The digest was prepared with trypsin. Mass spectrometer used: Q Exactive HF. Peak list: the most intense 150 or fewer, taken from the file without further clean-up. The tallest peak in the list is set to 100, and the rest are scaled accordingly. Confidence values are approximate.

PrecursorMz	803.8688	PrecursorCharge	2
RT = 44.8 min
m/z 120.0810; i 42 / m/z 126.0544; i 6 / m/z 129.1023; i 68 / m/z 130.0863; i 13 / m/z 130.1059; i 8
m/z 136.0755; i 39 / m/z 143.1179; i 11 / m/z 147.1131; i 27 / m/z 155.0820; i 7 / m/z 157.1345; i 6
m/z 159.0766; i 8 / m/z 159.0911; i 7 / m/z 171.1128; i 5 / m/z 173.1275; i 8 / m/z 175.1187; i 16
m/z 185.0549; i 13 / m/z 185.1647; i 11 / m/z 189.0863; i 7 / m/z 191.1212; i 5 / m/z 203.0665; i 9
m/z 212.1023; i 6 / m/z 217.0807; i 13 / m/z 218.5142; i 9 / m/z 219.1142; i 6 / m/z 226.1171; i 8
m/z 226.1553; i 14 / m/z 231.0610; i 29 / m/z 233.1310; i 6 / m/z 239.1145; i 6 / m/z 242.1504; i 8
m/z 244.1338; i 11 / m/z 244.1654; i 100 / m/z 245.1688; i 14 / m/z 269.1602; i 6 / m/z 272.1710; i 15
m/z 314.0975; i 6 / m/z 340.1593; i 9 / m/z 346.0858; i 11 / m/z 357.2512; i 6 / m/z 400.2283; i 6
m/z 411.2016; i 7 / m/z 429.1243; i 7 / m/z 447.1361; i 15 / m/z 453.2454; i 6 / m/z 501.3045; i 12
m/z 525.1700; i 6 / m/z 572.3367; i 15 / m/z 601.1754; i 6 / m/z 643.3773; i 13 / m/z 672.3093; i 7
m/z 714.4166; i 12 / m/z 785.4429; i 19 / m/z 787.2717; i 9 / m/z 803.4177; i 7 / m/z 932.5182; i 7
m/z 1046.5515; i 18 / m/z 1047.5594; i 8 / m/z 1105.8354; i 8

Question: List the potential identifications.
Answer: DDDTNGGFAAAAGSIPK (0.99)

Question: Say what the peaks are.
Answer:
| m/z | ion |
|---|---|
| 244.17 | y2 |
| 129.10 | y1-18 |
| 120.08 | Imm-F |
| 231.06 | b2 |
| 147.11 | y1 |
| 785.44 | y9 |
| 1046.55 | y12 |
| 572.34 | y6 |
| 447.14 | b4 |
| 245.17 | y2 isotope |
| 226.16 | y2-18 |
| 217.08 | internal DT |
| 643.38 | y7 |
| 130.09 | y1-17 |
| 501.30 | y5 |
| 714.42 | y8 |
| 346.09 | b3 |
| 203.07 | a2 |
| 1047.56 | y12 isotope |
| 130.11 | y1-18 isotope |
| 932.52 | y10 |
| 189.09 | internal DT-28 |
| 429.12 | b4-18 |
| 357.25 | y3 |
| 219.11 | internal FA |
| 601.18 | b6-17 |

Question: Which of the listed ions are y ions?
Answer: y1, y2, y3, y5, y6, y7, y8, y9, y10 and y12.

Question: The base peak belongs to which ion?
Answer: The signal at m/z 244.1654 is annotated y2: the last 2 residues (PK), charge 1+.

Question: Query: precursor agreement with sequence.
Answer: The computed m/z is 803.8708; the error is therefore -2.5 ppm.

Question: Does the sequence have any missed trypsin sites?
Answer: None were missed.